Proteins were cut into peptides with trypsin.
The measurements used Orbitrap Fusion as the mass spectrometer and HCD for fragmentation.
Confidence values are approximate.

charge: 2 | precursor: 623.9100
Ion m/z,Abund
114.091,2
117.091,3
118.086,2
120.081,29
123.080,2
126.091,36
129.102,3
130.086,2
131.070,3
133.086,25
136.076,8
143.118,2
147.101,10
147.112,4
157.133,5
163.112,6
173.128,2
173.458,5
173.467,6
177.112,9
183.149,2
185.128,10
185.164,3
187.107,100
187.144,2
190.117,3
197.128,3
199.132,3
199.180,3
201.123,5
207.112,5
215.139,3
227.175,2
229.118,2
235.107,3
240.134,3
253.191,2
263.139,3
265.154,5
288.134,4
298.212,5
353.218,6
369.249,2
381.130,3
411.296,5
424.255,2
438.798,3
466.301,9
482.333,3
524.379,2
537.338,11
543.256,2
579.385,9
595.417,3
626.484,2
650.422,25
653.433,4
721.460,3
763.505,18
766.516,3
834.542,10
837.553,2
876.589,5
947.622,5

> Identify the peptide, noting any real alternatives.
{"IAIPAALLLAIPA": "99%"}

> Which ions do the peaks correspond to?
y2: 187.107
b2: 185.128
b3: 298.212
b5: 466.301
b6: 537.338
b7: 650.422
b8: 763.505
b9: 876.589
b10: 947.622
y4-H2O: 353.218
a2: 157.133
internal LL-CO: 199.180
internal LL: 227.175
internal PAA: 240.134
internal AALL: 369.249
internal ALLL: 411.296
internal PAALLL: 579.385

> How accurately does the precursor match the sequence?
Error in ppm: -0.5 (calculated m/z 623.9103).